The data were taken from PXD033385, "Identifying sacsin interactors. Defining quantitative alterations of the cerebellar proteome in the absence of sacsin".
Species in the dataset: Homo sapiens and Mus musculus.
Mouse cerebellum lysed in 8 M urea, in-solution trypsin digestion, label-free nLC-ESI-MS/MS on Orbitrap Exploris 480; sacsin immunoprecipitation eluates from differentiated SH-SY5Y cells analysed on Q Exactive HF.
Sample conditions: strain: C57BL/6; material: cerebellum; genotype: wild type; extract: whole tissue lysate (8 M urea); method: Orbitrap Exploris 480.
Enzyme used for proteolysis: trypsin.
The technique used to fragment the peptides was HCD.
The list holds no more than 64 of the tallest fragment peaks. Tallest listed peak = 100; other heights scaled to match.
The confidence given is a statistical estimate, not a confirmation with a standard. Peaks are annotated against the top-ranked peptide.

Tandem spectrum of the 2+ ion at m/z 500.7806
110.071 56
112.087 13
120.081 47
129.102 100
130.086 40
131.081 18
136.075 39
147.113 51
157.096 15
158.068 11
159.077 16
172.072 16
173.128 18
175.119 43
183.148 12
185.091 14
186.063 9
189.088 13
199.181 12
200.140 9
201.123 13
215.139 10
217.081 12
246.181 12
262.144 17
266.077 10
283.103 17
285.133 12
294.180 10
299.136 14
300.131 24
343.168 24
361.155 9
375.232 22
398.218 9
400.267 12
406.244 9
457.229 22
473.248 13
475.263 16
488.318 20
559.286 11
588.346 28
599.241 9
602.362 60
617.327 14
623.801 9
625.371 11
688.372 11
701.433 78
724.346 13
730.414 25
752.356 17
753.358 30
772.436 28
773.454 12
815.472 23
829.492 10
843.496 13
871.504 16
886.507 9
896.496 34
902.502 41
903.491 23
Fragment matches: imm. R-NH3 112.087; b2 172.072; y1 175.119; b3-NH3 283.103; b3 300.131; y3 375.232; y7-H2O^2 406.244; y4 488.318; y5 602.362; y6 701.433; y7 829.492; y8 886.507
Putative peptide: NGQVNLTVR
Confidence: firm
Mods: none
Elemental formula: C41H73N15O14
Precursor mass error: +0.5 ppm
Matched intensity: 23%
Order not shown by the fragments: T7-V8